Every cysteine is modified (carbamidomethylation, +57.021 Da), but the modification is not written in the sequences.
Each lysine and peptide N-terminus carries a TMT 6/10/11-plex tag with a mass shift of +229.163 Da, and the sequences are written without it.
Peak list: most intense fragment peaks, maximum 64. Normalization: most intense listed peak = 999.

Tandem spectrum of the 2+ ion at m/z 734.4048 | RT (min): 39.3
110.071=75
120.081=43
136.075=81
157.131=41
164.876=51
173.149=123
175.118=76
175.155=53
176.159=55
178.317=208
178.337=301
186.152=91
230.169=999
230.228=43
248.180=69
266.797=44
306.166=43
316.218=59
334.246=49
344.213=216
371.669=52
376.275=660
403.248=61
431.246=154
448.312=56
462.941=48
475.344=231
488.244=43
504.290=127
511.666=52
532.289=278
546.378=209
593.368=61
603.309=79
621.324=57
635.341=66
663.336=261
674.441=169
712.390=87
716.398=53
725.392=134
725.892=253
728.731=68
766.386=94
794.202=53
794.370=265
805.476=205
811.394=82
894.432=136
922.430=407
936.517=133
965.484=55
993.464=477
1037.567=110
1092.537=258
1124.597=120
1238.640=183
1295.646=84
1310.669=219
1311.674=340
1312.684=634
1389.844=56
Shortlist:
- NSTMMQAVK (99%)
Modifications: only the fixed ones; Molecular formula: C56[13C]8H112N14[15N]2O18S2; Precursor mass error: -2.8 ppm; Share of listed intensity explained: 61%; Backbone bonds with an ion: 8 of 8; From protein: mRNA-decapping enzyme 1A (DCP1A, Q9NPI6); Protein positions: 338-346
Annotation:
110.071=75 = n/a
120.081=43 = n/a
136.075=81 = n/a
157.131=41 = n/a
164.876=51 = n/a
173.149=123 = n/a
175.118=76 = n/a
175.155=53 = n/a
176.159=55 = n/a
178.317=208 = n/a
178.337=301 = n/a
186.152=91 = n/a
230.169=999 = whole tag
230.228=43 = n/a
248.180=69 = n/a
266.797=44 = n/a
306.166=43 = n/a
316.218=59 = a1
334.246=49 = n/a
344.213=216 = b1
371.669=52 = n/a
376.275=660 = y1
403.248=61 = y5²⁺
431.246=154 = b2
448.312=56 = n/a
462.941=48 = n/a
475.344=231 = y2
488.244=43 = n/a
504.290=127 = a3
511.666=52 = n/a
532.289=278 = b3
546.378=209 = y3
593.368=61 = n/a
603.309=79 = n/a
621.324=57 = n/a
635.341=66 = a4
663.336=261 = b4
674.441=169 = y4
712.390=87 = n/a
716.398=53 = n/a
725.392=134 = prec-H2O²⁺
725.892=253 = prec-NH3²⁺
728.731=68 = n/a
766.386=94 = n/a
794.202=53 = n/a
794.370=265 = b5
805.476=205 = y5
811.394=82 = n/a
894.432=136 = a6
922.430=407 = b6
936.517=133 = y6
965.484=55 = n/a
993.464=477 = b7
1037.567=110 = y7
1092.537=258 = b8
1124.597=120 = y8
1238.640=183 = n/a
1295.646=84 = n/a
1310.669=219 = n/a
1311.674=340 = n/a
1312.684=634 = n/a
1389.844=56 = n/a

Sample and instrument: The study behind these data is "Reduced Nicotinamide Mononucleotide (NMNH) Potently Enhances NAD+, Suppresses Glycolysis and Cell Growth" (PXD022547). The sample analysed here came from Homo sapiens. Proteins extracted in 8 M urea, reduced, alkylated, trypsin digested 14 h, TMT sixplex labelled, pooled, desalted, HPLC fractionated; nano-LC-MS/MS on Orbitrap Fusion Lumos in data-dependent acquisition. Recorded for this sample: material: cultured cells. Enzymatic digestion was performed using trypsin. Run on Orbitrap Fusion Lumos, fragmented with HCD.